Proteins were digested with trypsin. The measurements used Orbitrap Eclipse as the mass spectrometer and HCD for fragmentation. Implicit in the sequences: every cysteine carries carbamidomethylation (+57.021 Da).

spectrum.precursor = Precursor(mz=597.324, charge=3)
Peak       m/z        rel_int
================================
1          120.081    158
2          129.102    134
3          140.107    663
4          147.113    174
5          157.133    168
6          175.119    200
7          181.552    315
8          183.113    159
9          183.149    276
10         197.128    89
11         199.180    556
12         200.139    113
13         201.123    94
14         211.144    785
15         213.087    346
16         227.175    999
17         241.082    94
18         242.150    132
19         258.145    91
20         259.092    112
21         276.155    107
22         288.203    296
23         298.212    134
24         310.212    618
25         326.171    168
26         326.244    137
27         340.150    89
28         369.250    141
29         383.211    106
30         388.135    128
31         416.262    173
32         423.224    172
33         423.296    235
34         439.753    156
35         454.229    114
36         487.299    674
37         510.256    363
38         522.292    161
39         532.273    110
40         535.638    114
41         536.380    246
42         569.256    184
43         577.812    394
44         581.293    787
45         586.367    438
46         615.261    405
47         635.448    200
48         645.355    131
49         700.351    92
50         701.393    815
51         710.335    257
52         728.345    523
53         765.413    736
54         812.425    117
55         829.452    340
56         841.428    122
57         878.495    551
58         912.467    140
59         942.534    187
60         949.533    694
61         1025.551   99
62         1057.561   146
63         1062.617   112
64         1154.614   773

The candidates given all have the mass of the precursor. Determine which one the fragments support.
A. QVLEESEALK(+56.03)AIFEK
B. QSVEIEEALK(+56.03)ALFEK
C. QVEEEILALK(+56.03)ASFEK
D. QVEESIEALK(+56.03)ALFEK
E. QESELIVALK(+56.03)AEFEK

Best fit: C
For the b and y ions, the match counts are 3 for A, 3 for B, 16 for C, 3 for D and 4 for E.

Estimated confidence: very likely, 90%
Identified fragments: 147.113 = y1, 276.155 = y2, 423.224 = y3, 510.256 = y4, 581.293 = y5, 765.413 = y6, 383.211 = y6++, 878.495 = y7, 439.753 = y7++, 949.533 = y8, 1062.617 = y9, 615.261 = b5, 728.345 = b6, 841.428 = b7, 912.467 = b8, 1025.551 = b9, 129.102 = y1-H2O, 258.145 = y2-H2O, 340.150 = b3-NH3, 710.335 = b6-H2O, 200.139 = a2, 700.351 = a6, 298.212 = internal ILA, 369.250 = internal ALK(+56.03), 388.135 = internal EEE, 120.081 = F immonium